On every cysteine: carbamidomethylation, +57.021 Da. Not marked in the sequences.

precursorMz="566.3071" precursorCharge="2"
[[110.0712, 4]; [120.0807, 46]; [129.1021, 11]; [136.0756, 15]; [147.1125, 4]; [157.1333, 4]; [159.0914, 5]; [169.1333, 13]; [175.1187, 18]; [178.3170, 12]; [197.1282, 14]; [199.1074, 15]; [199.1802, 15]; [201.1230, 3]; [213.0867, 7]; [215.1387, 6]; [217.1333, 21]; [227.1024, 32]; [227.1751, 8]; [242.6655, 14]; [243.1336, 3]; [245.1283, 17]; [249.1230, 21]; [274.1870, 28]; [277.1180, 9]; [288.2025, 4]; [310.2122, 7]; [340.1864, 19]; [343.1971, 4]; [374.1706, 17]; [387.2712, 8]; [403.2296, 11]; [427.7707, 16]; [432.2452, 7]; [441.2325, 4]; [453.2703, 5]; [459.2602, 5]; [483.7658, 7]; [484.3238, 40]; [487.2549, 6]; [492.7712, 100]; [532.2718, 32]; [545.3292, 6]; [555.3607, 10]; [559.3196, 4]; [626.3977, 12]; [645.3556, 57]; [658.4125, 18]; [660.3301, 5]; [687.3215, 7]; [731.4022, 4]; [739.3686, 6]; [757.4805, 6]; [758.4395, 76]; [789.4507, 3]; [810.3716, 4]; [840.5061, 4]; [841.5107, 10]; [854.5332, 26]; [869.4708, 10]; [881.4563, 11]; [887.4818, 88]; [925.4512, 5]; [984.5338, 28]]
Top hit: FPELLEEVR
Assignment confidence: very strong
Other possibilities: n/a
Modifications: none
Chemical formula: C52H82N12O16
Monoisotopic mass: 1130.5972 Da
Mass error: +2.2 ppm
Explained intensity: 63%
Bond coverage: 8 of 8
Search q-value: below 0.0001
Precursor neutral mass: 1130.600 Da
Order not shown by the fragments: none
Peaks accounted for:
  492.7712 y8^2
  887.4818 y7
  758.4395 y6
  645.3556 y5
  120.0807 imm. F
  532.2718 y4
  227.1024 internal PE
  274.1870 y2
  984.5338 y8
  217.1333 a2
  340.1864 internal PEL
  175.1187 y1
  245.1283 b2
  374.1706 b3
  199.1074 internal PE-28
  403.2296 y3
  869.4708 y7-18
  483.7658 y8-18^2
  487.2549 b4
  215.1387 internal EL-28
  459.2602 a4
  453.2703 internal PELL
  243.1336 internal EL
Likely co-fragmented peptide: LLEDDKHYFPDYTAAPVIR, charge 4, m/z 566.54; its peaks: b2 227.1751, y2 288.2025, y3 387.2712, y4 484.3238, y5 555.3607, y6 626.3977

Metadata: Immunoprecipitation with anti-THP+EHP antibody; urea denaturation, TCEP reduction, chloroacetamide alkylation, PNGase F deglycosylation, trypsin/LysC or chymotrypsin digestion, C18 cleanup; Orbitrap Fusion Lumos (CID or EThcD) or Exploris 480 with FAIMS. Enzymatic digestion was performed using trypsin. The technique used to fragment the peptides was HCD.